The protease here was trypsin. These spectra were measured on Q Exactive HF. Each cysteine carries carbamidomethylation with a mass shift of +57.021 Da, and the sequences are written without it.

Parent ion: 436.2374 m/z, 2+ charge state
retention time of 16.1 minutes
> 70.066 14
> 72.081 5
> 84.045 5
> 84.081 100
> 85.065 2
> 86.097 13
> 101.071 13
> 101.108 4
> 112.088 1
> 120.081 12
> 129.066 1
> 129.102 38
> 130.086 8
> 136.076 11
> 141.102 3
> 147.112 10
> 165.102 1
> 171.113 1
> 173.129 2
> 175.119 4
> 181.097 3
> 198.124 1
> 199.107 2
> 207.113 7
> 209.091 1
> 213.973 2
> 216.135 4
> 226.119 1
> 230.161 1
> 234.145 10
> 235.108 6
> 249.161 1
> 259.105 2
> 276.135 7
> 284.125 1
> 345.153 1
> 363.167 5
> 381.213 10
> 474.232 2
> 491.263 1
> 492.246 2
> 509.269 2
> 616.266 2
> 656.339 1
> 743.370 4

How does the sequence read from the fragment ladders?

The precursor's neutral mass is 870.460 Da, given m/z 436.2374 and charge 2+.

y series | from C-terminus | start H2O + H+ (19.018):
y1 147.112: +128.094 = K
y2 234.145: +87.033 = S
y3 381.213: +147.068 = F
y4 509.269: +128.056 = Q
y5 656.339: +147.070 = F
y6 743.370: +87.031 = S
Spacing between the final y ion and MH+: 128.10 = K

Beginning at a proton (1.007), read the b ions from the N-terminus:
b2 216.135: +215.128 = a gap consistent with K + S
b4 491.263: +275.128 = a gap consistent with F + Q, or K + M(+15.99)
Step from the final b ion to the whole peptide (MH+ - H2O): 362.19 = an open gap

Matched peptide: KSFQFSK. Calculated mass: 870.460 Da.

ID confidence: 0.99
Annotation:
m/z 147.112: y1 +K
m/z 234.145: y2 +S
m/z 381.213: y3 +F
m/z 509.269: y4 +Q
m/z 656.339: y5 +F
m/z 743.370: y6 +S
m/z 216.135: b2 +KS
m/z 491.263: b4 +FQ
m/z 129.102: y1-18
m/z 130.086: y1-17
m/z 492.246: y4-17
m/z 198.124: b2-18
m/z 199.107: b2-17
m/z 474.232: b4-17
m/z 101.108: a1
m/z 345.153: internal SFQ-18
m/z 363.167: internal SFQ
m/z 84.045: immonium Q-17
m/z 84.081: immonium K-17
m/z 101.071: immonium Q
m/z 120.081: immonium F